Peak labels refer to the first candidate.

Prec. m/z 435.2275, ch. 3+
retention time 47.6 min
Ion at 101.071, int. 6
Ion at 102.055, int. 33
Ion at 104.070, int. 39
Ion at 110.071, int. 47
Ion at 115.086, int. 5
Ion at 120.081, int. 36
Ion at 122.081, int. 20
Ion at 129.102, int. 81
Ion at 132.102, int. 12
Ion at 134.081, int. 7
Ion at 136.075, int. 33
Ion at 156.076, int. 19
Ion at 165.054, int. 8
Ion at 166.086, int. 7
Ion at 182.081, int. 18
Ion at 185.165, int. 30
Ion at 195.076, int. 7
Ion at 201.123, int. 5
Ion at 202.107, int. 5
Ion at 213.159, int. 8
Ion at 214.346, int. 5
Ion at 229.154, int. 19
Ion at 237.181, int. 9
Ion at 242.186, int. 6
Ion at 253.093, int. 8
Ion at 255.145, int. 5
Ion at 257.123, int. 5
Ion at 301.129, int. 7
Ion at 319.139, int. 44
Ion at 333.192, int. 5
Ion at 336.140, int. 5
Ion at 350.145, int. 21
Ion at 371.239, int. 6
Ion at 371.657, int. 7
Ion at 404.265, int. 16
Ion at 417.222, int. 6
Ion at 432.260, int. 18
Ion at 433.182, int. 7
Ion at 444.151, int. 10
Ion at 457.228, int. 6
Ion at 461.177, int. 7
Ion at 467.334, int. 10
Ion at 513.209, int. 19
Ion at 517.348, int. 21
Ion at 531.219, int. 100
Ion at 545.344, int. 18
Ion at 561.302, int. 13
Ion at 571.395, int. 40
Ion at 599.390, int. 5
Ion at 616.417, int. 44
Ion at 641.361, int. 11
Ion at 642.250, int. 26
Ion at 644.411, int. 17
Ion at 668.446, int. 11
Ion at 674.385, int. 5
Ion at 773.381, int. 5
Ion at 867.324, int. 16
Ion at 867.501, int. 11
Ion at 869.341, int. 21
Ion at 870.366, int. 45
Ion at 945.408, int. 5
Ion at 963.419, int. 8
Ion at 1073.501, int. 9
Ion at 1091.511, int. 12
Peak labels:
182.081  y1 +Y
319.139  y2 +H
531.219  y4 +PD
963.419  y8
1091.511  y9 +K
213.159  b2 +VI
545.344  b5 +KGF
644.411  b6 +V
301.129  y2-H2O
513.209  y4-H2O
642.250  y5-H2O
945.408  y8-H2O
1073.501  y9-H2O
185.165  a2
517.348  a5
616.417  a6
333.192  int KGF
350.145  int PDH
432.260  int KGFV
102.055  imm E
110.071  imm H
120.081  imm F
136.075  imm Y
Leading candidate: VIKGFVEPDHY
Confidence: 99%
PTMs: none; Calculated monoisotopic mass: 1302.6608 Da; Precursor error: -0.1 ppm; Protein match: Transferrin receptor protein 1 (TFRC, P02786); Taxon: Homo sapiens; Residues the ladder does not order: V1-I2, G4-F5, P8-D9

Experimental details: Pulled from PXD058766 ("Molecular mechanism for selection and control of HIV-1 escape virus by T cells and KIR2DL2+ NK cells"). Organisms in this study: Homo sapiens and Human immunodeficiency virus 1. Sample conditions: strain: CD4.221-C*12:02; material: B lymphoblastoid cells; treatment: HIV-1 NL4-3 infection; genotype: virus wild type; time: 3 days post infection; extract: HLA class I peptides (W6/32 immunoprecipitation); fraction: odd fraction pool. The peptides were analyzed without enzymatic digestion. Spectra were acquired on Q Exactive HF.